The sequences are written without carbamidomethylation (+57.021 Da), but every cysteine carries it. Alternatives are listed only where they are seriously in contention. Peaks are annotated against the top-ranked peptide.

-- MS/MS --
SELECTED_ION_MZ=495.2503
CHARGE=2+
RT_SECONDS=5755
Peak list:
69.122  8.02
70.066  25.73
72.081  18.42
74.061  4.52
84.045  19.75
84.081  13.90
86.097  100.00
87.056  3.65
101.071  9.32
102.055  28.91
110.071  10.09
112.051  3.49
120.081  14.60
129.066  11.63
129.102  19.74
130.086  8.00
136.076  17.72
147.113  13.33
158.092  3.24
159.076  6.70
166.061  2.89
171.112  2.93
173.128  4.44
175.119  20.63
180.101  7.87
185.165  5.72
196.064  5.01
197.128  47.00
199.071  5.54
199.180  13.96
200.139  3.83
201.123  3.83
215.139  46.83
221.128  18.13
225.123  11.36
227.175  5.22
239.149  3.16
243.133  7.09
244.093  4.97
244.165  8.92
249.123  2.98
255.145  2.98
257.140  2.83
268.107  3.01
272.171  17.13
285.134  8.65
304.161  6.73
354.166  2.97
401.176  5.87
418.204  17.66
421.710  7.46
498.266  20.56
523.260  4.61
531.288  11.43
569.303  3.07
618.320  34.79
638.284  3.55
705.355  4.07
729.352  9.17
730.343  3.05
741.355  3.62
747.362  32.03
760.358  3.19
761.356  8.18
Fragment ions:
175.119: y1+
304.161: y2+
418.204: y3+
531.288: y4+
618.320: y5+
747.362: y6+
243.133: b2+
158.092: y1-NH3+
401.176: y3-NH3+
257.140: y4-H2O++
729.352: y6-H2O+
225.123: b2-H2O+
354.166: b3-H2O+
102.055: a1+
215.139: a2+
173.128: int(SL-CO)
201.123: int(SL)
244.093: int(NE)
84.045: E-H2O immonium
86.097: L/I immonium
87.056: N immonium
Suggested sequence: EIESLNER
Estimated probability: 99%
Mods: none
Chemical formula: C40H68N12O17
Monoisotopic mass: 988.4825 Da
Intensity explained: 48%
Backbone bonds with an ion: 6 of 7
Organism: Danio rerio
Neutral mass: 988.486 Da

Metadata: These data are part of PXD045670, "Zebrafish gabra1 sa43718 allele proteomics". Sample species: Danio rerio. Sample conditions: material: whole brain homogenate. The proteins underwent trypsin digestion. Data were collected on Q Exactive.